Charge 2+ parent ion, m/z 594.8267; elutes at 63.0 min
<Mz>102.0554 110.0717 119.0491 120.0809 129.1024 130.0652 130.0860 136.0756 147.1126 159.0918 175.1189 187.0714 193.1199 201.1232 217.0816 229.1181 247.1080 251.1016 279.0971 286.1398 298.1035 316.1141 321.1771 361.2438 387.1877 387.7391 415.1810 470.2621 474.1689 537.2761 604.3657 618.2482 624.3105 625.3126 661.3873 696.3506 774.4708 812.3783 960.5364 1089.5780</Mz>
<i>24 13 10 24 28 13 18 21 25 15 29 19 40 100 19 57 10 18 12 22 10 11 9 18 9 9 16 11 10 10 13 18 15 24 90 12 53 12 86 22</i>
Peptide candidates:
1. VEGELGGSVTIK (99%)
Elemental formula: C51H89N13O19
Precursor mass error: -0.8 ppm
Cleavages seen: 8 of 11
Source protein: Immunoglobulin mu Fc receptor (FCMR, O60667)
Residues: 25-36
Measured neutral mass: 1187.639 Da
Order not fixed by the main ion series: G7-V9, T10-I11
What each peak is: 201.12 (a2); 661.39 (y7); 960.54 (y10); 229.12 (b2); 774.47 (y8); 129.10 (y1-H2O); 147.11 (y1); 102.06 (imm(E)); 1089.58 (y11); 286.14 (b3); 187.07 (int(EG)); 361.24 (y3); 130.09 (y1-NH3); 415.18 (b4); 604.37 (y6); 316.11 (int(EGE)); 298.10 (int(EGE-H2O)); 387.74 (y8++); 387.19 (a4)

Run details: The sample was taken from Homo sapiens. The sample: extract: depleted plasma, basic reversed-phase peptide fraction; fraction: 3. enzyme=trypsin. Ion dissociation was performed by HCD.